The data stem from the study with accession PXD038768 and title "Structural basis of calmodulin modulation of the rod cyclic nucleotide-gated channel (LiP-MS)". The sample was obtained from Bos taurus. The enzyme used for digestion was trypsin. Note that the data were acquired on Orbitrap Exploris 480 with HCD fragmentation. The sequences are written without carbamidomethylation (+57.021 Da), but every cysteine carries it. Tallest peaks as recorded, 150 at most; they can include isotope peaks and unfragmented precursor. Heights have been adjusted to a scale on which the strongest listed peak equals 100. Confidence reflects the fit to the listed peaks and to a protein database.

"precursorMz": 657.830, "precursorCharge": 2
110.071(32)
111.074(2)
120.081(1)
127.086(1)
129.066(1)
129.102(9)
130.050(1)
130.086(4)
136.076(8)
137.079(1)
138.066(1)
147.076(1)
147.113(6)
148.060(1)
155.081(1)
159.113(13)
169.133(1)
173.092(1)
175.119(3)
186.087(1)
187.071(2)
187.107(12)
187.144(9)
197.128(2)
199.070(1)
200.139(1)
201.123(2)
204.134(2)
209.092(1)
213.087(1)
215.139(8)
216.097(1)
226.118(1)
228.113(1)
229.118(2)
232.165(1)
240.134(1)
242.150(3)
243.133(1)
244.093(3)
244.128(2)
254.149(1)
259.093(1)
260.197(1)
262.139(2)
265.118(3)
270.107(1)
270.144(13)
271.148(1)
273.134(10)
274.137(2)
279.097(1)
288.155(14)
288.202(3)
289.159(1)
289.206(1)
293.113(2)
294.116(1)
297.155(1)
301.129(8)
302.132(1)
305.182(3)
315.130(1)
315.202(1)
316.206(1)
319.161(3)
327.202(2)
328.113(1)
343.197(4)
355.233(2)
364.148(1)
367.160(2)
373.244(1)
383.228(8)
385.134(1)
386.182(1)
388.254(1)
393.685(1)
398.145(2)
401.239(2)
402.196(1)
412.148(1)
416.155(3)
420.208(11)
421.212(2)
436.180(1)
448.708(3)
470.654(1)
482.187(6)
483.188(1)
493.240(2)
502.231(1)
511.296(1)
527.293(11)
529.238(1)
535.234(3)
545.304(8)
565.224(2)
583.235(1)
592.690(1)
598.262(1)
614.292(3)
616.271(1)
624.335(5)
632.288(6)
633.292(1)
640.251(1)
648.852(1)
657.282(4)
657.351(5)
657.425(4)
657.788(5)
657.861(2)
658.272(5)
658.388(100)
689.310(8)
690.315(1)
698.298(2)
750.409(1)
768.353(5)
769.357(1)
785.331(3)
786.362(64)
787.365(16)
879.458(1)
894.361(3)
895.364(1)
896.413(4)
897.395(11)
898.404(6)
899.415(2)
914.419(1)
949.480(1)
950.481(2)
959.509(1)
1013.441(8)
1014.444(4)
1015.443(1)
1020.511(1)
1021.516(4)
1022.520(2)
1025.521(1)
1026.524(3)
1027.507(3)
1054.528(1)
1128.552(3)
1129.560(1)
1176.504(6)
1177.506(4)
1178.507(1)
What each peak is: 147.113 y1 | 204.134 y2 | 305.182 y3 | 420.208 y4 | 535.234 y5 | 632.288 y6 | 689.310 y7 | 786.362 y8 | 393.685 y8(2+) | 914.419 y9 | 1027.507 y10 | 1128.552 y11 | 187.107 b2 | 288.155 b3 | 401.239 b4 | 129.102 y1-H2O | 130.086 y1-NH3 | 402.196 y4-H2O | 768.353 y8-H2O | 896.413 y9-H2O | 897.395 y9-NH3 | 448.708 y9-H2O(2+) | 270.144 b3-H2O | 383.228 b4-H2O | 159.113 a2 | 373.244 a4 | 127.086 int(PG-CO) | 155.081 int(PG) | 187.144 int(TL-CO) | 197.128 int(TL-H2O) | 201.123 int(VT) | 213.087 int(PD) | 215.139 int(TL) | 226.118 int(QP) | 242.150 int(LQ) | 270.107 int(GPD) | 328.113 int(PDD) | 343.197 int(TLQ) | 367.160 int(PGPD) | 385.134 int(GPDD) | 482.187 int(PGPDD) | 583.235 int(PGPDDT) | 271.148 b3-H2O 13C | 289.159 b3 13C | 421.212 y4 13C | 483.188 int(PGPDD) 13C | 633.292 y6 13C | 690.315 y7 13C | 769.357 y8-H2O 13C | 787.365 y8 13C | 898.404 y9-NH3 13C | 899.415 y9-NH3 13C2 | 1129.560 y11 13C
Ranked matches:
- SVTLQPGPDDTGK (0.99)
Modifications: none; Formula: C55H91N15O22; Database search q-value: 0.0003; Protein: Arrestin-C (ARR3, Q9N0H5); Position in protein: 123-135; Protein's organism: Bos taurus; Precursor neutral mass: 1313.645 Da; Peptide ends: one end was not made by the enzyme